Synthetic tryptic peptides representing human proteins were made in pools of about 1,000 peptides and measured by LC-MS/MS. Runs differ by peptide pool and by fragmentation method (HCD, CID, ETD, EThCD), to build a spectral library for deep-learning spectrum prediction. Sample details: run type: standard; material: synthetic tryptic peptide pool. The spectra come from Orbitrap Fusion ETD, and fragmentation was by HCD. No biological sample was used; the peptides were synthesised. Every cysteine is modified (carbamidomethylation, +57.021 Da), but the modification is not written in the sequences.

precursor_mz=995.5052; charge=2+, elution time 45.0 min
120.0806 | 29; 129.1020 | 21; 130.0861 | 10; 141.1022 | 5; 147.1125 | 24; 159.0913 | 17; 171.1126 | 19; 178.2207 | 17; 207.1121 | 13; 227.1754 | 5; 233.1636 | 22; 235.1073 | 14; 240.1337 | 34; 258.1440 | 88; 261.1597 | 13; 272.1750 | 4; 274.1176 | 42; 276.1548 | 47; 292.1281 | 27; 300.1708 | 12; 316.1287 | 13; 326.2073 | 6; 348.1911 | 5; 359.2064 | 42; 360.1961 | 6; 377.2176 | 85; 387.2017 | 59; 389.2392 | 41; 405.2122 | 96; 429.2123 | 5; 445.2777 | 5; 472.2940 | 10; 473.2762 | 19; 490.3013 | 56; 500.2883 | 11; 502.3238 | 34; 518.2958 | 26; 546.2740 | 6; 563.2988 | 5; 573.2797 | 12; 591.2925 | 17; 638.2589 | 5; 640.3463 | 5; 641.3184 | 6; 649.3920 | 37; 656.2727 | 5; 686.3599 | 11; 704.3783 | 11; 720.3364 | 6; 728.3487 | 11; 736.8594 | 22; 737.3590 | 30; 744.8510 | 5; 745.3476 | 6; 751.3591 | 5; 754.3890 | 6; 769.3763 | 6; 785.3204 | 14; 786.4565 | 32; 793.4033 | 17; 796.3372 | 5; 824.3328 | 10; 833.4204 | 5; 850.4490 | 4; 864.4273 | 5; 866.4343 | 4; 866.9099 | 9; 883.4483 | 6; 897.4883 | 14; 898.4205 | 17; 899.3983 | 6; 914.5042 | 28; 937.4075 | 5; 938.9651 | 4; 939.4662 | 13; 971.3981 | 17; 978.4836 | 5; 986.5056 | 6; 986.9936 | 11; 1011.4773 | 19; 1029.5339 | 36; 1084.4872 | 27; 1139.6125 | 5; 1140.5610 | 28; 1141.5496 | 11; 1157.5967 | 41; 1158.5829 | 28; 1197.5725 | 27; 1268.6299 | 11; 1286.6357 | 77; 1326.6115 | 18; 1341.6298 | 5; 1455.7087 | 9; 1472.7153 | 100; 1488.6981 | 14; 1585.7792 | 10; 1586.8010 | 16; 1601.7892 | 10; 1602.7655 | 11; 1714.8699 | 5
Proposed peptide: IGSFIWEQDQHFLIEK
Est. probability: 99%
Next best: nothing close
Monoisotopic mass: 1988.9996 Da | Backbone bonds with an ion: 15 of 15 | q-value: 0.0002 | Neutral mass: 1988.996 Da | Stretches of unproven order: none
Fragment ions:
147.1125: y1
276.1548: y2
389.2392: y3
502.3238: y4
649.3920: y5
786.4565: y6
914.5042: y7
1029.5339: y8
1157.5967: y9
1286.6357: y10
1472.7153: y11
736.8594: y11²⁺
1585.7792: y12
793.4033: y12²⁺
938.9651: y15²⁺
171.1126: b2
258.1440: b3
405.2122: b4
518.2958: b5
704.3783: b6
833.4204: b7
1341.6298: b11
1488.6981: b12
744.8510: b12²⁺
1601.7892: b13
1714.8699: b14
129.1020: y1-H2O
130.0861: y1-NH3
897.4883: y7-NH3
1140.5610: y9-NH3
1268.6299: y10-H2O
1455.7087: y11-NH3
728.3487: y11-NH3²⁺
240.1337: b3-H2O
387.2017: b4-H2O
500.2883: b5-H2O
686.3599: b6-H2O
377.2176: a4
490.3013: a5
986.5056: precursor-H2O²⁺
986.9936: precursor-NH3²⁺
207.1121: SF-CO internal
227.1754: LI internal
233.1636: FI-CO internal
235.1073: SF internal
261.1597: FI internal
272.1750: IW-CO internal
274.1176: GSF-H2O internal
292.1281: GSF internal
300.1708: IW internal
316.1287: WE internal
348.1911: SFI internal
429.2123: IWE internal
120.0806: F immonium
159.0913: W immonium
737.3590: y11²⁺ M+1
745.3476: b12²⁺ M+1
1141.5496: y9-NH3 M+1
1158.5829: y9 M+1
1586.8010: y12 M+1